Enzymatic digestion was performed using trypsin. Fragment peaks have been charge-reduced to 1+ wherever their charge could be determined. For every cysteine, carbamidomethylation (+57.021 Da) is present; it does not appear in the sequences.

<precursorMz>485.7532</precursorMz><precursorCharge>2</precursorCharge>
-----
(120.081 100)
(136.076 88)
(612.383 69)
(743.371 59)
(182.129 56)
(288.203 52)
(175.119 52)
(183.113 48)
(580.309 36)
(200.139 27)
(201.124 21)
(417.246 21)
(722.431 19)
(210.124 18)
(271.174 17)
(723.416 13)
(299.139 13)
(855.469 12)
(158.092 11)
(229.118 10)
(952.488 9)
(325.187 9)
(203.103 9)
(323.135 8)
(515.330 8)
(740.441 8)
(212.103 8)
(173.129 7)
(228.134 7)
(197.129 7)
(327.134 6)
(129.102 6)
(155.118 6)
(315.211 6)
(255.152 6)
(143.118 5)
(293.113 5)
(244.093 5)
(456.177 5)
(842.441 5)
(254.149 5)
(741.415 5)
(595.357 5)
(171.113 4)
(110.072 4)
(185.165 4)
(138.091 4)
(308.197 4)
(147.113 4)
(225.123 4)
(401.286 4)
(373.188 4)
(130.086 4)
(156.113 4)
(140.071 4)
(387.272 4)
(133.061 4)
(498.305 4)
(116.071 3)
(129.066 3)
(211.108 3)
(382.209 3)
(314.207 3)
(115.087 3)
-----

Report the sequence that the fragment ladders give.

The precursor m/z of 485.7532 at charge 2+ translates to a neutral mass of 969.492 Da.

y ions read from the C-terminal end; the starting point is water plus a proton (19.018):
y1 175.119: +156.101 = R
y2 288.203: +113.084 = L/I
y3 417.246: +129.043 = E
y4 580.309: +163.063 = Y
y5 743.371: +163.062 = Y
y6 842.441: +99.070 = V
How far from the last y ion to MH+? 128.06 = Q

The spectrum matches QVYYELR, whose calculated mass is 969.492 Da. The mass differences alone cannot distinguish L from I.

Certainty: near certain
What each peak is:
ion	m/z
y1	175.119
y2	288.203
y3	417.246
y4	580.309
y5	743.371
y6	842.441
b2	228.134
y1-NH3	158.092
y2-NH3	271.174
b2-H2O	210.124
b2-NH3	211.108
b3-H2O	373.188
a2	200.139
YE internal	293.113
YY-CO internal	299.139
YY internal	327.134
YYE internal	456.177
Y immonium	136.076